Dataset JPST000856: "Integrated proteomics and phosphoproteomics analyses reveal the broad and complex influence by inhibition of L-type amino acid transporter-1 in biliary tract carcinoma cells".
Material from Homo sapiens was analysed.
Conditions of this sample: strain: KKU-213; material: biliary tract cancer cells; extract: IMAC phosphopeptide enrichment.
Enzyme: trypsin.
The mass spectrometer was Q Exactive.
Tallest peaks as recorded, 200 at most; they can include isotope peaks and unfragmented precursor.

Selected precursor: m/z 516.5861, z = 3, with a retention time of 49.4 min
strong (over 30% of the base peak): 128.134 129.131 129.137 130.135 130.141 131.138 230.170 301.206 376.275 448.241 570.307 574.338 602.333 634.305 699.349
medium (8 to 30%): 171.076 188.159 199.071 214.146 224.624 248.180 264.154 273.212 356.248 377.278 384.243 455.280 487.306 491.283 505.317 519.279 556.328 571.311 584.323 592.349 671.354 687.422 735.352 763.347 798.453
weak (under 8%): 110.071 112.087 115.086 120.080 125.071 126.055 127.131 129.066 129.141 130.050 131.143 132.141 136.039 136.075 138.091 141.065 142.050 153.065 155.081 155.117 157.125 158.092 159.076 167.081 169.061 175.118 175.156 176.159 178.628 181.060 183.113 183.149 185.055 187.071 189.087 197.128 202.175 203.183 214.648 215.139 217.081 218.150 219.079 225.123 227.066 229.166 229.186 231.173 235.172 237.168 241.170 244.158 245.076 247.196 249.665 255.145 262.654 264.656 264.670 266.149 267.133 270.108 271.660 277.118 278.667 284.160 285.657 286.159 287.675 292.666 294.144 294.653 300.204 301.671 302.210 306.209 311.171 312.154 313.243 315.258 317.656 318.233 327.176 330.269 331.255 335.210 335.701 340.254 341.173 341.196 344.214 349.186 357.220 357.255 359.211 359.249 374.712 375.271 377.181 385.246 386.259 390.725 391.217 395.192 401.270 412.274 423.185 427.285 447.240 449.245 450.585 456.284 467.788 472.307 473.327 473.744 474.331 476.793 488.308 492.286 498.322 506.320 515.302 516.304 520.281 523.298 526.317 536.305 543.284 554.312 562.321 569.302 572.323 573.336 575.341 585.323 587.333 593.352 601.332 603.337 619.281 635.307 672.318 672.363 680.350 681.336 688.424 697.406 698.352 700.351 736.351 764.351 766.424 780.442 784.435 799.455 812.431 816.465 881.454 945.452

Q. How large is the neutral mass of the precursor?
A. The neutral mass is 1546.736 Da, from (m/z − 1.00728) × 3.

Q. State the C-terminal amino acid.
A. K, that is, lysine.

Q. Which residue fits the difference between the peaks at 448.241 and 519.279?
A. The gap comes to 71.038. The residue that fits is alanine (A), residue mass 71.037.

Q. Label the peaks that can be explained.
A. reporter ion (127.13), reporter ion (128.13), reporter ion (129.13), reporter ion (129.14), reporter ion (129.14), reporter ion (130.14), reporter ion (130.14), reporter ion (131.14), reporter ion (131.14), reporter ion isotope (132.14), intact tag (230.17), intact tag isotope (231.17), y2-H2O++ (244.16), a1 (273.21), y3-H3PO4++ (287.68), b1 (301.21), b1 isotope (302.21), y4-H3PO4++ (344.21), y1-NH3 (359.25), y1 (376.28), y1 isotope (377.28), b2-CH4SO (384.24), b2-CH4SO isotope (385.25), b2 (448.24), b2 isotope (449.25), b3-CH4SO (455.28), b3-CH4SO isotope (456.28), y2-H2O (487.31), y2-H2O isotope (488.31), a3 (491.28), a3 isotope (492.29), y2 (505.32), y2 isotope (506.32), b3 (519.28), b3 isotope (520.28), b4-CH4SO (570.31), b4-CH4SO isotope (571.31), y3-H3PO4 (574.34), y3-H3PO4 isotope (575.34), b4 (634.31), b4 isotope (635.31), y3 (672.32), y4-H3PO4 (687.42), y4-H3PO4 isotope (688.42), b5-CH4SO (699.35), b5-CH4SO isotope (700.35), a5 (735.35), a5 isotope (736.35), b5 (763.35), b5 isotope (764.35), b6-CH4SO (812.43), y5-H3PO4 (816.47), b7-H3PO4 (945.45)

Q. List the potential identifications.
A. (+229.16)-AM(+15.99)ADELS(+79.97)EK(+229.16), firm, 99%

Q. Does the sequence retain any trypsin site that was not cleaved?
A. It has none.